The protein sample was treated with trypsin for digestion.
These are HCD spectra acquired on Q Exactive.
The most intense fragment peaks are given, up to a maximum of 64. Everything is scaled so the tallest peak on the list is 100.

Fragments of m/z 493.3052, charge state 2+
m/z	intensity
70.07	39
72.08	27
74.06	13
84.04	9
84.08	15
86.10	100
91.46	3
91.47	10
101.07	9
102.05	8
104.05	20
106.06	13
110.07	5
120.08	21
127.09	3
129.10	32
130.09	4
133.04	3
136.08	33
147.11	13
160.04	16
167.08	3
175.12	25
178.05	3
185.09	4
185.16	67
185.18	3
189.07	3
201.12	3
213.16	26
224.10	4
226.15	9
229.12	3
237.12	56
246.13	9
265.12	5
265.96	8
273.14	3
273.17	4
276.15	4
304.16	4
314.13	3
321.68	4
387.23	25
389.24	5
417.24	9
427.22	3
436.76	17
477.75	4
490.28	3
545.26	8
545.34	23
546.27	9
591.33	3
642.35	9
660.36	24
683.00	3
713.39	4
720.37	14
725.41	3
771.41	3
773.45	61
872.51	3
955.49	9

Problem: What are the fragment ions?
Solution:
72.08 → imm V
84.04 → imm E-H2O
84.08 → imm K-NH3
86.10 → imm L/I
102.05 → imm E
175.12 → y1
185.16 → a2
201.12 → int LD-CO
213.16 → b2
229.12 → int LD
273.17 → y4++
304.16 → y2
321.68 → y5-H2O++
387.23 → y6++
417.24 → y3
436.76 → y7++
545.34 → y4
642.35 → y5-H2O
660.36 → y5
773.45 → y6
872.51 → y7

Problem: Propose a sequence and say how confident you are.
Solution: IVLDKLER [very strong, 99%]

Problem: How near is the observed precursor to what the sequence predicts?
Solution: Since the calculated m/z is 493.3057, the error works out to -0.9 ppm.